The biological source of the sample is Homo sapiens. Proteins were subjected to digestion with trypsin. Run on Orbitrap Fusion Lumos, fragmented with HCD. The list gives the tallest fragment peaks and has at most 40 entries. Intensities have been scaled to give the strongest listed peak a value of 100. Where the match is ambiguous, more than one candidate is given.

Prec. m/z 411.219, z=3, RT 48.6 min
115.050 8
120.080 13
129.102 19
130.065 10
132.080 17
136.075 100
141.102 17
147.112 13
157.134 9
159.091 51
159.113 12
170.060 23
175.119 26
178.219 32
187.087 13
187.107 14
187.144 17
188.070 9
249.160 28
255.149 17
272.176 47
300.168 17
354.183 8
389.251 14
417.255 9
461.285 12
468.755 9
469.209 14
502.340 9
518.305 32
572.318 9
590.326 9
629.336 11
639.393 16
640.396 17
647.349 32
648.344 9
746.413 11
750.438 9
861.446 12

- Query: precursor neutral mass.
  1230.635 Da, from (m/z − 1.00728) × 3.

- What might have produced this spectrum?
  WIADVETK[GG]R - 0.99

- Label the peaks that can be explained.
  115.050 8 n/a
120.080 13 n/a
129.102 19 n/a
130.065 10 n/a
132.080 17 n/a
136.075 100 n/a
141.102 17 n/a
147.112 13 n/a
157.134 9 n/a
159.091 51 immonium W
159.113 12 n/a
170.060 23 n/a
175.119 26 y1
178.219 32 n/a
187.087 13 n/a
187.107 14 n/a
187.144 17 n/a
188.070 9 n/a
249.160 28 n/a
255.149 17 n/a
272.176 47 a2
300.168 17 b2
354.183 8 n/a
389.251 14 n/a
417.255 9 y2
461.285 12 n/a
468.755 9 n/a
469.209 14 n/a
502.340 9 n/a
518.305 32 y3
572.318 9 n/a
590.326 9 n/a
629.336 11 y4-H2O
639.393 16 n/a
640.396 17 n/a
647.349 32 y4
648.344 9 n/a
746.413 11 y5
750.438 9 n/a
861.446 12 y6

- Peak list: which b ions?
  b2.

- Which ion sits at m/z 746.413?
  m/z 746.413 is identified as y5, representing the last 5 residues (VETKR), charge 1+.

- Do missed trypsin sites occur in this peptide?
  Missed sites: 0.

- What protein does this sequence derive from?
  E3 ISG15--protein ligase HERC5 (HERC5, Q9UII4), residues 399 to 407.